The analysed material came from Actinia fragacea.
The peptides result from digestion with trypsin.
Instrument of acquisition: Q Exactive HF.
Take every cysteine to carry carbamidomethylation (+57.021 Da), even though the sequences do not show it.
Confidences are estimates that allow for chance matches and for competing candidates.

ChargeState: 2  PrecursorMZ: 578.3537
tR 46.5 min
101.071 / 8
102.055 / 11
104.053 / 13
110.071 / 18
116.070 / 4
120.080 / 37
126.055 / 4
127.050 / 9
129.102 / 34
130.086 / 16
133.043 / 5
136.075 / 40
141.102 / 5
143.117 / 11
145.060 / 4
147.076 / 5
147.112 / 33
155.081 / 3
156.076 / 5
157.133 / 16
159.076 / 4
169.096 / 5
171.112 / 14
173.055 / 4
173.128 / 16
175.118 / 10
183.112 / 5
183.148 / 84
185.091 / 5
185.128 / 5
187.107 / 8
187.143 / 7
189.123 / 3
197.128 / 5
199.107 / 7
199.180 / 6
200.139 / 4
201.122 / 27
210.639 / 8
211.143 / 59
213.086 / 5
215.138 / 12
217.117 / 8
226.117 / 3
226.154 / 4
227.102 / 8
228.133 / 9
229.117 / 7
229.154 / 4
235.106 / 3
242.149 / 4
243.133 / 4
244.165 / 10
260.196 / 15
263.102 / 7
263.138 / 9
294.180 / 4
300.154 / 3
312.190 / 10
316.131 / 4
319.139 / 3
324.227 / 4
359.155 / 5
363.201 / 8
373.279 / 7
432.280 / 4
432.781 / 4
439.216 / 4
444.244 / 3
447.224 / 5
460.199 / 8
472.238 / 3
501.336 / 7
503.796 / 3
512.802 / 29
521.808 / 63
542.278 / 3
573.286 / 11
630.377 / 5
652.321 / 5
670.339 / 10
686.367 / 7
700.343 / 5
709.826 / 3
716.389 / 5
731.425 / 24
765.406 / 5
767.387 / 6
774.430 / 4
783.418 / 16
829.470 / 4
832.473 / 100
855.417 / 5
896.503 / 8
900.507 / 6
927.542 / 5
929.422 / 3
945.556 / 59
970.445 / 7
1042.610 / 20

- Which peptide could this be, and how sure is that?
  LPLTTEQILK (99%)

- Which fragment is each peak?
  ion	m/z
y1	147.112
y2	260.196
y3	373.279
y4	501.336
y5	630.377
y6	731.425
y7	832.473
y8	945.556
y9	1042.610
y9(2+)	521.808
b2	211.143
b3	324.227
b7	783.418
b8	896.503
y1-18	129.102
y1-17	130.086
y8-18	927.542
y9-18(2+)	512.802
b7-18	765.406
a2	183.148
int. LT-28	187.143
int. LT-18	197.128
int. LT	215.138
int. QI	242.149
int. PLT-18	294.180
int. PLT	312.190
int. TEQ	359.155
int. TTEQ	460.199
int. TEQI	472.238
int. PLTTE	542.278
int. PLTTEQ	670.339
imm. Q	101.071
imm. E	102.055